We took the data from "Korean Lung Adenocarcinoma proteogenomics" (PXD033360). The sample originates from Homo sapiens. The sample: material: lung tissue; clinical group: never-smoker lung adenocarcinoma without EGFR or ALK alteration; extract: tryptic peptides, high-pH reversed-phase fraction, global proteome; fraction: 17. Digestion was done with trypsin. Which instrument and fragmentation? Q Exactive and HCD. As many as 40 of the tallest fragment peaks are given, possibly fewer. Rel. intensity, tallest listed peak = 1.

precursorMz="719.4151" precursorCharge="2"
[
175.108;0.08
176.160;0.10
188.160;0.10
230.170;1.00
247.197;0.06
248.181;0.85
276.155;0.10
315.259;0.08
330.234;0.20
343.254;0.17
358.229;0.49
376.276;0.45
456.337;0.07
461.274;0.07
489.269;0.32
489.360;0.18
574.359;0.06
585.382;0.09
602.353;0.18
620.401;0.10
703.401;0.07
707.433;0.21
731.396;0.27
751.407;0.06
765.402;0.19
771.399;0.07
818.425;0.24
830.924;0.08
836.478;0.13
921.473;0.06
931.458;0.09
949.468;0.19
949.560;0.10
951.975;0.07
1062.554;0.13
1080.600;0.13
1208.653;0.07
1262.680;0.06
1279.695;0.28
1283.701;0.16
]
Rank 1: (tmt)-IDLC(cam)SMLK(tmt)
Probability correct: 98%
Mods: a TMT 6/10/11-plex tag on the N-terminus, carbamidomethylation on C4 and a TMT 6/10/11-plex tag on K8
Formula: C57[13C]8H114N12[15N]2O17S2
Precursor mass error: +1.4 ppm
Intensity explained: 44%
Cleavages seen: 5 of 7
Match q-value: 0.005
Source protein: A-kinase anchor protein 7 isoform gamma (AKAP7, Q9P0M2)
Order not fixed by the main ion series: D2-C4
Fragment assignments: 376.276 y1; 489.360 y2; 620.401 y3; 707.433 y4; 343.254 b1; 731.396 b4; 818.425 b5; 949.468 b6; 1062.554 b7; 931.458 b6-H2O; 315.259 a1; 703.401 a4; 921.473 a6; 230.170 intact tag